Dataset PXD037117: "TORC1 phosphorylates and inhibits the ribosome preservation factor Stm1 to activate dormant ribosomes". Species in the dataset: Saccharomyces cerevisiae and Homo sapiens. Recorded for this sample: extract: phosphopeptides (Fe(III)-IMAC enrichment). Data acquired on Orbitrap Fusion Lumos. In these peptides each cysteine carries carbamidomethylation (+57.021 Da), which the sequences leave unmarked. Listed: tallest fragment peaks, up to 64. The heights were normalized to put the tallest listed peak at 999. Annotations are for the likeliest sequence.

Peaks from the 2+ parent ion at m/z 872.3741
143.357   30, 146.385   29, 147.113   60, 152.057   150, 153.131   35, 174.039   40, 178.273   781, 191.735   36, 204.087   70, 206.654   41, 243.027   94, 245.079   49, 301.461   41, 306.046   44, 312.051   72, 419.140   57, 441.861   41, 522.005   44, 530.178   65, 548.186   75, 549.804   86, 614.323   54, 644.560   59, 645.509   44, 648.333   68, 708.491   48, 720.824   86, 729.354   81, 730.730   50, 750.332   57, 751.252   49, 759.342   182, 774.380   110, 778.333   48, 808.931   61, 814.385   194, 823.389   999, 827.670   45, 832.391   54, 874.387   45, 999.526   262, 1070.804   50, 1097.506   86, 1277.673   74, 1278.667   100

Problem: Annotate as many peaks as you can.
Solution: 147.113 [y1 +K] | 648.333 [y5] | 1097.506 [y9] | 720.824 [y12++ +DEV] | 778.333 [y13++ +D] | 419.140 [b4] | 548.186 [b5 +E] | 999.526 [y9-H3PO4] | 549.804 [y10-H3PO4++] | 614.323 [y11-H3PO4++] | 729.354 [y13-H3PO4++] | 530.178 [b5-H2O] | 750.332 [b14-H3PO4++] | 823.389 [p-H3PO4++] | 245.079 [internal DE]

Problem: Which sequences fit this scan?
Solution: TSDDEVGS[Phospho]PKEESRK
Probability: 0.90
Close rivals: TSDDEVGSPKEES[Phospho]RK (0.05)
Localization is not certain.

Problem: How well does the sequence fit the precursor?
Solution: The computed m/z is 872.3753; the error is therefore -1.4 ppm.